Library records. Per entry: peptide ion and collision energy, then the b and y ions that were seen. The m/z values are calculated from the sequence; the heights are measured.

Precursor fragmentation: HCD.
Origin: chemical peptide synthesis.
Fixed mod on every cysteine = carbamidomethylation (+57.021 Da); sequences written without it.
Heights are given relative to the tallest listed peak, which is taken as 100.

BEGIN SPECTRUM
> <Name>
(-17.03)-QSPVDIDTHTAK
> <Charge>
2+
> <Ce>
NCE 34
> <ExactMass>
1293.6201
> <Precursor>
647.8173
  900.442/100 y8
  672.331/71 y6
  296.124/52 b3
  785.415/42 y7
  548.785/35 y10 2+
  557.304/35 y5
  510.219/27 b5
  999.511/25 y9
  319.198/22 y3
  456.257/20 y4
  395.193/18 b4
  147.113/12 y1
  218.150/11 y2
  450.725/7 y8 2+
  500.259/4 y9 2+
  199.071/2 b2
  393.211/2 y7 2+
  623.304/2 b6
  1077.485/2 b10
  1096.563/2 y10
  839.378/1 b8
END SPECTRUM

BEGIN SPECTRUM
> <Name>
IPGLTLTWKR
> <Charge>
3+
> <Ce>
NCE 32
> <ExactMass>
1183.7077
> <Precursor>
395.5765
  590.341/100 y4
  804.473/85 y6
  489.293/66 y3
  703.425/57 y5
  175.119/54 y1
  974.578/51 y8
  487.793/46 y8 2+
  268.166/34 b3
  303.214/30 y2
  352.216/27 y5 2+
  402.740/26 y6 2+
  536.319/25 y9 2+
  917.557/17 y7
  295.674/13 y4 2+
  459.282/12 y7 2+
  482.297/10 b5
  245.150/6 y3 2+
  211.144/4 b2
END SPECTRUM

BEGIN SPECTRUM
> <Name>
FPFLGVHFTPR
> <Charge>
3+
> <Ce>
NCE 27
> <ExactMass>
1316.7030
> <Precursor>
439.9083
  537.298/100 y9 2+
  585.825/69 y10 2+
  463.764/62 y8 2+
  520.288/40 y4
  245.128/31 b2
  407.222/31 y7 2+
  329.177/29 y5 2+
  657.347/29 y5
  813.437/23 y7
  373.219/15 y3
  926.521/10 y8
  272.172/8 y2
  378.711/4 y6 2+
  399.719/4 b7 2+
  756.415/4 y6
  175.119/2 y1
  1073.589/2 y9
END SPECTRUM

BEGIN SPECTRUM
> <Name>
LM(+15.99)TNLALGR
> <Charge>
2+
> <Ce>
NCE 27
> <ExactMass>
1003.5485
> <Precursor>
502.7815
  744.436/100 y7
  261.127/26 b2
  416.262/26 y4
  643.389/18 y6
  446.239/12 y8 2+
  529.346/12 y5
  232.140/11 y2
  345.224/10 y3
  891.472/7 y8
  362.174/5 b3
  476.217/3 b4
  589.301/3 b5
  175.119/2 y1
  660.339/1 b6
END SPECTRUM

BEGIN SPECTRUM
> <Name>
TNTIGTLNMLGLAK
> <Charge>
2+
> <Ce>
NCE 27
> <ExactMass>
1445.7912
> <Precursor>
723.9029
  1017.576/100 y10
  317.146/43 b3
  216.098/38 b2
  1130.660/23 y11
  746.423/17 y7
  960.555/15 y9
  1231.708/15 y12
  859.507/14 y8
  388.255/13 y4
  218.150/8 y2
  501.340/6 y5
  430.230/5 b4
  632.380/5 y6
  147.113/4 y1
  565.834/3 y11 2+
  616.358/3 y12 2+
  331.234/2 y3
  487.251/2 b5
  588.299/1 b6
END SPECTRUM

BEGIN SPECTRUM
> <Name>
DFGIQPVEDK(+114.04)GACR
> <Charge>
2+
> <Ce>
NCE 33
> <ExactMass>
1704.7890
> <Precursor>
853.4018
  1145.537/100 y9
  320.124/56 b3
  705.346/20 y5
  263.103/18 b2
  949.416/13 y7
  1273.595/13 y10
  820.373/11 y6
  433.208/8 b4
  463.208/7 y4
  1048.484/7 y8
  573.272/6 y9 2+
  175.119/4 y1
  335.150/3 y2
  1443.701/3 y12
END SPECTRUM

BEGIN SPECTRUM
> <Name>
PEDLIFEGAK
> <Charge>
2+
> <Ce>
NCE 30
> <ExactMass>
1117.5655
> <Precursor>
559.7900
  892.477/100 y8
  1021.520/64 y9
  551.282/62 y5
  342.130/58 b3
  227.103/57 b2
  664.366/40 y6
  275.171/32 y3
  455.214/31 b4
  777.451/23 y7
  404.214/19 y4
  147.113/13 y1
  568.298/10 b5
  218.150/6 y2
  715.366/3 b6
  844.409/2 b7
  901.430/2 b8
  389.229/1 y7 2+
END SPECTRUM

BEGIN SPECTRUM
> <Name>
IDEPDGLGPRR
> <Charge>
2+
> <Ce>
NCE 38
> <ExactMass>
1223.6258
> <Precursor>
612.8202
  328.204/100 y6 2+
  434.243/40 y8 2+
  498.765/40 y9 2+
  175.119/21 y1
  229.118/18 b2
  655.400/8 y6
  485.294/4 y4
  556.278/4 y10 2+
  358.161/3 b3
  299.693/2 y5 2+
  770.427/2 y7
  867.480/2 y8
END SPECTRUM

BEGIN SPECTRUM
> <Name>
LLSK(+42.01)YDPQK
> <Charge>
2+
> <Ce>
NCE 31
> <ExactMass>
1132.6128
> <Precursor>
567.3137
  907.452/100 y7
  372.224/83 y3
  650.314/30 y5
  227.175/22 b2
  820.420/13 y6
  1020.536/12 y8
  487.251/11 y4
  454.230/9 y7 2+
  147.113/6 y1
  510.772/6 y8 2+
  275.171/4 y2
  410.714/4 y6 2+
  762.403/3 b6
  314.207/2 b3
  244.129/1 y4 2+
  484.313/1 b4
END SPECTRUM

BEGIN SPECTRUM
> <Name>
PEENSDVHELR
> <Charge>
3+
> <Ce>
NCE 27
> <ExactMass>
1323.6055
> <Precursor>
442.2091
  327.190/100 y5 2+
  277.656/74 y4 2+
  554.305/62 y4
  417.246/51 y3
  614.284/46 y10 2+
  672.247/45 b6
  549.762/36 y9 2+
  288.203/30 y2
  227.103/24 b2
  485.241/21 y8 2+
  653.373/16 y5
  855.432/16 y7
  428.220/12 y7 2+
  768.400/12 y6
  175.119/11 y1
  969.475/11 y8
  356.145/10 b3
  454.691/7 b8 2+
  470.188/6 b4
  519.212/6 b9 2+
  384.704/4 y6 2+
  771.316/4 b7
END SPECTRUM

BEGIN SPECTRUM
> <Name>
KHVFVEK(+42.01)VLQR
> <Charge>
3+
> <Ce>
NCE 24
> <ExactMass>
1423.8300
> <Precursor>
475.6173
  416.262/100 y3
  515.330/84 y4
  455.761/66 b7 2+
  685.436/31 y5
  303.178/28 y2
  505.295/22 b8 2+
  611.366/21 b5
  814.478/20 y6
  910.515/19 b7
  343.221/15 y5 2+
  365.230/15 b3
  512.298/15 b4
  740.409/14 b6
  175.119/12 y1
  407.743/11 y6 2+
  370.708/9 b6 2+
  208.634/7 y3 2+
  258.169/7 y4 2+
  266.161/7 b2
  306.187/7 b5 2+
  457.277/6 y7 2+
  530.811/6 y8 2+
  1009.583/6 b8
  561.837/5 b9 2+
  648.875/5 y10 2+
  913.547/3 y7
  256.653/1 b4 2+
END SPECTRUM